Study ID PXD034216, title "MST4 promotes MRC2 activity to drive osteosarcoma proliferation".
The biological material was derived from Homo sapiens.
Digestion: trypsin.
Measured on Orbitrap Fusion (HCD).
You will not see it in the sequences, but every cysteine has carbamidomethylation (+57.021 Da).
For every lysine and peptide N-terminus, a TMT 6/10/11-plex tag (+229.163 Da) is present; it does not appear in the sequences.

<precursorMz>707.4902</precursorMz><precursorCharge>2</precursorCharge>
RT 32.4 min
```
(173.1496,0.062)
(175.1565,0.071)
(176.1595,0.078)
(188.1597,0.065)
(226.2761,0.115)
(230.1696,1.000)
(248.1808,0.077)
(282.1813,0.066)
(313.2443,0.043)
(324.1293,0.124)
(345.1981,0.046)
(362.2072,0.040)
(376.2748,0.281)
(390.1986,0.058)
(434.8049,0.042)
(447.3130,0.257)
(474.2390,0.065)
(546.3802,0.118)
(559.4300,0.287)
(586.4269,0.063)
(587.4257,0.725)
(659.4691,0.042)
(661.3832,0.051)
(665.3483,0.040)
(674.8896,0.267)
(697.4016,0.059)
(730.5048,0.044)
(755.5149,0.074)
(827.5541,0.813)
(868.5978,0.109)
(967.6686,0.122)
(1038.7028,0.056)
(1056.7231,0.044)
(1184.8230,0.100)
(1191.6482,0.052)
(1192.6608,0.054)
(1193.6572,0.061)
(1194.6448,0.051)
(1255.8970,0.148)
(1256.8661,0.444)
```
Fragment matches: {"y1": 376.27, "y2": 447.31, "y3": 546.38, "y4": 659.47, "y5": 730.50, "y6": 827.55, "b1": 587.43, "b3": 755.51, "b4": 868.60, "b4^2": 434.80, "b5": 967.67, "b6": 1038.70, "a1": 559.43, "int(PAL)": 282.18, "intact tag": 230.17}
Top hit: KPALVAK
Posterior probability: 99%
Molecular formula: C58[13C]12H123N12[15N]3O14; Precursor mass error: -2.1 ppm; Backbone bonds with an ion: 6 of 6